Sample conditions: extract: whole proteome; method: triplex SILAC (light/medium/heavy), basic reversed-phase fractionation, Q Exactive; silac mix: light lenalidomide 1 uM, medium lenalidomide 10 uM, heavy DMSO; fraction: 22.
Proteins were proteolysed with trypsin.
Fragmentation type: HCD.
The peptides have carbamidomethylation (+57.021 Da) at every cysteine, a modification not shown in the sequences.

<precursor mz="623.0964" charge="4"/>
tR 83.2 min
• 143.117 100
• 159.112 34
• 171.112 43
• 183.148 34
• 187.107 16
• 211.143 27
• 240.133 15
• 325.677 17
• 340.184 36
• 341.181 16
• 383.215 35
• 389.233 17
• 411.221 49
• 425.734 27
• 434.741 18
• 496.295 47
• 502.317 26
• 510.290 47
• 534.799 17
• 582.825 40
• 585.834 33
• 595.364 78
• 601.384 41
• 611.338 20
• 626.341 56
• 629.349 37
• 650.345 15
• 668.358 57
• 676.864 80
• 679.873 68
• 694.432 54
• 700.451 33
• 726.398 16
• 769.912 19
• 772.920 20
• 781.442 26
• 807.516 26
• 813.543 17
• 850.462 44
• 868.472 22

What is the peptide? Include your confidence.
AVPLEAVTGLSVTSGGDQLVVLHAR (confidence 99%)

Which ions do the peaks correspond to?
383.215,y3
496.295,y4
595.364,y5
694.432,y6
807.516,y7
582.825,y11 2+
626.341,y12 2+
676.864,y13 2+
726.398,y14 2+
769.912,y15 2+
171.112,b2
510.290,b5
781.442,b8
143.117,a2
159.112,internal SV-CO
183.148,internal PL-CO
187.107,internal SV
211.143,internal PL
340.184,internal PLE
411.221,internal PLEA
611.338,internal PLEAVT

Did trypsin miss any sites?
The peptide contains none.

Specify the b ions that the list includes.
b2, b5 and b8.

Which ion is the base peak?
The m/z 143.117 peak is a2, meaning the first 2 residues (AV), charge 1+, minus CO.

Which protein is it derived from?
Unconventional myosin-Ig (MYO1G, B0I1T2), residues 910 to 934.